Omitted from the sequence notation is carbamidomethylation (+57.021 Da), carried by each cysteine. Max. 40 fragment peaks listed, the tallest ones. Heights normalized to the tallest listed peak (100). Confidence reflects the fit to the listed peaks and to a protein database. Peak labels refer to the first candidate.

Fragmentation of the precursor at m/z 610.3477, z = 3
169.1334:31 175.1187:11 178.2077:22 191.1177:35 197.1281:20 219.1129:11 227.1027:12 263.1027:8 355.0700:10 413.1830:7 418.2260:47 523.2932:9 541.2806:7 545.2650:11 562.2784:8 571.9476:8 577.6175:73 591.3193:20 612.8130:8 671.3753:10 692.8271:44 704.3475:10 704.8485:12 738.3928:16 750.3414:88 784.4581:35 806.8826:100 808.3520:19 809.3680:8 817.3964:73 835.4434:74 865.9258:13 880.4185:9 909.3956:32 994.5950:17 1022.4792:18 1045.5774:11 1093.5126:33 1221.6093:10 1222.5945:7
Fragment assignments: 175.1187 is y(1), 418.2260 is y(8)++, 523.2932 is y(10)++, 591.3193 is y(6), 671.3753 is b(6), 738.3928 is y(7), 784.4581 is b(7), 835.4434 is y(8), 994.5950 is b(9), 1045.5774 is y(10)
Candidate sequences:
  NSLKVEIPLPFGGKSSR 90%
Chemical formula: C82H137N23O24
Matched intensity: 25%
Cleavages seen: 6 of 16
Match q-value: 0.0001
Precursor neutral mass: 1828.021 Da
Residues whose order the peaks leave open: N1-E6, P8-L9, G12-S16
Further peaks fit a co-eluting peptide: VPPEWKALTDMQQMR (3+), giving 197.1281 is b(2), 562.2784 is y(4), 909.3956 is y(7), 1022.4792 is y(8), 1093.5126 is y(9), 1221.6093 is y(10)

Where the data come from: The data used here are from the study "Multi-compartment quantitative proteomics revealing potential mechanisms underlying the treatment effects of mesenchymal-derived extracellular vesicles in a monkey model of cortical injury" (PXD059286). Sample: Macaca mulatta. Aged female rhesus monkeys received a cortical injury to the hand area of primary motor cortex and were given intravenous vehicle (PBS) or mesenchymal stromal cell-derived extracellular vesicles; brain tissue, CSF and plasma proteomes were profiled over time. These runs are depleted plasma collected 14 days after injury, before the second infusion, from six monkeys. Experimental condition: material: depleted plasma; health: cortical injury of primary motor cortex; time: 14 days after injury (before second infusion). Digested with trypsin. Instrument used: Orbitrap Fusion Lumos. Fragmentation used: HCD.